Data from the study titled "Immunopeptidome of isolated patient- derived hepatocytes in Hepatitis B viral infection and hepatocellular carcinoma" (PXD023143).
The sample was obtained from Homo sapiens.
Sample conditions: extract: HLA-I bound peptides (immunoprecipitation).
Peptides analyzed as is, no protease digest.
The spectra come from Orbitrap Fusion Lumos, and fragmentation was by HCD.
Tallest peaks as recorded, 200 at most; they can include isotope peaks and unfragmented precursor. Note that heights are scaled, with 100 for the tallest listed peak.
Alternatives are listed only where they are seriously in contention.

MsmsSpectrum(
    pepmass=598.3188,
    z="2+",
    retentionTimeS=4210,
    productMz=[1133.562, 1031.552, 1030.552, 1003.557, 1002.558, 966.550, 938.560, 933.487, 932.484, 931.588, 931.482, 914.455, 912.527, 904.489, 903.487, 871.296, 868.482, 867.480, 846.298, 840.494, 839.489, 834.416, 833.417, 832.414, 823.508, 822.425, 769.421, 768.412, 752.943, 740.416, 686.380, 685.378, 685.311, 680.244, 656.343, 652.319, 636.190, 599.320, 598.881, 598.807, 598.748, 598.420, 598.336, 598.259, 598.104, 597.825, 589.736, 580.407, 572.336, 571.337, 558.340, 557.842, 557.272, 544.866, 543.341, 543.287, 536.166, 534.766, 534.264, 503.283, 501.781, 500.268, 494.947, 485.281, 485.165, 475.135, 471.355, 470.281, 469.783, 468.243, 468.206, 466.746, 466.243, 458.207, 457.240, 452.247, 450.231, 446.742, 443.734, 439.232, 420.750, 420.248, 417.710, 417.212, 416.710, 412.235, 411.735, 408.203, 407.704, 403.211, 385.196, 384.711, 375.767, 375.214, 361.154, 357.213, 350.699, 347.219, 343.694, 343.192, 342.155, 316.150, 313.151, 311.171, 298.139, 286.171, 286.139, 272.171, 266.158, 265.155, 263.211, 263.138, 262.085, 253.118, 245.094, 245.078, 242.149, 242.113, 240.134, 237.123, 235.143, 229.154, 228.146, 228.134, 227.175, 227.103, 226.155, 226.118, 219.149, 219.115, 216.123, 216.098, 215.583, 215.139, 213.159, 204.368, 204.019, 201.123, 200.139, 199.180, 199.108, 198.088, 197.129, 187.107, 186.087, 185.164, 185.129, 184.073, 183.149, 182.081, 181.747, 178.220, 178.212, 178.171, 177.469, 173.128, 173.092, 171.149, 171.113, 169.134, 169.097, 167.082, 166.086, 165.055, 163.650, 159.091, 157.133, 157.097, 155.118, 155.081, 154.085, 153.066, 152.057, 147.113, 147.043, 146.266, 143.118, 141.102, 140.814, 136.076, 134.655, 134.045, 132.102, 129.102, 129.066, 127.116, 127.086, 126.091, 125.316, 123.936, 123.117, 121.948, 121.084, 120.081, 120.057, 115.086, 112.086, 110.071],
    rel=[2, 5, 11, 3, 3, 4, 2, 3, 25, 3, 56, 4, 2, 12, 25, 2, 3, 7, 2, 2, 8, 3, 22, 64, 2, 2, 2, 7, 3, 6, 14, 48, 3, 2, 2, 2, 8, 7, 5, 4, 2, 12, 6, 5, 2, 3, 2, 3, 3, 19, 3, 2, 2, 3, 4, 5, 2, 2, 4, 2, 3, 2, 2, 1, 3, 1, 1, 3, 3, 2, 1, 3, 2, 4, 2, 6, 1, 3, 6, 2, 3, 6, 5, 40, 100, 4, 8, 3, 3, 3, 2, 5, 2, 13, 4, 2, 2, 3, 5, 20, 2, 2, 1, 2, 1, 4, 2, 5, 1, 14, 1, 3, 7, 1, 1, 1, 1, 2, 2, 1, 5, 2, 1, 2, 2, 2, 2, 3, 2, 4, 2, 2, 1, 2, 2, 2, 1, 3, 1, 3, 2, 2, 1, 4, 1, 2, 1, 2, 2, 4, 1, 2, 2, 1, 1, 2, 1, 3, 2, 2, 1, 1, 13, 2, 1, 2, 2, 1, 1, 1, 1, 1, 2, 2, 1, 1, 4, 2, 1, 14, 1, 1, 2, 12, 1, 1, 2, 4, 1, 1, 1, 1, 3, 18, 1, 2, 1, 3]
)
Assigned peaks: immonium R-NH3 = 112.086, immonium F = 120.081, immonium F M+1 = 121.084, y1 = 166.086, int(PV-CO) = 169.134, int(PV) = 197.129, b2 = 228.146, int(NM(+15.99)) = 262.085, y2 = 265.155, y2 M+1 = 266.158, b5++ = 286.171, int(PVN) = 311.171, b6++ = 343.192, b6++ M+1 = 343.694, a3 = 347.219, int(VNM(+15.99)) = 361.154, b3 = 375.214, b7-H2O++ = 407.704, b7-H2O++ M+1 = 408.203, b7++ = 416.710, b7++ M+1 = 417.212, b7++ M+2 = 417.710, b8-H2O++ = 457.240, int(PVNM(+15.99)) = 458.207, b8++ = 466.243, a5 = 543.341, int(PVNM(+15.99)V) = 557.272, b5 = 571.337, b5 M+1 = 572.336, int(PVNM(+15.99)VV) = 656.343, b6 = 685.378, b6 M+1 = 686.380, b7-CH4SO = 768.412, b7-CH4SO M+1 = 769.421, b7 = 832.414, b7 M+1 = 833.417, b7 M+2 = 834.416, b8-CH4SO = 867.480, b8-CH4SO M+1 = 868.482, a8 = 903.487, y8-CH4SO = 904.489, b8-NH3 = 914.455, b8 = 931.482, b8 M+1 = 932.484, b8 M+2 = 933.487, b9-CH4SO = 966.550, a9 = 1002.558, a9 M+1 = 1003.557, b9 = 1030.552, b9 M+1 = 1031.552
Candidate: RAFPVNM(+15.99)VVF
P(correct): 99%
Formula: C56H86N14O13S | Error: +0.9 ppm | Matched intensity: 62% | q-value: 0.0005 | Order not shown by the fragments: R1-A2, P4-V5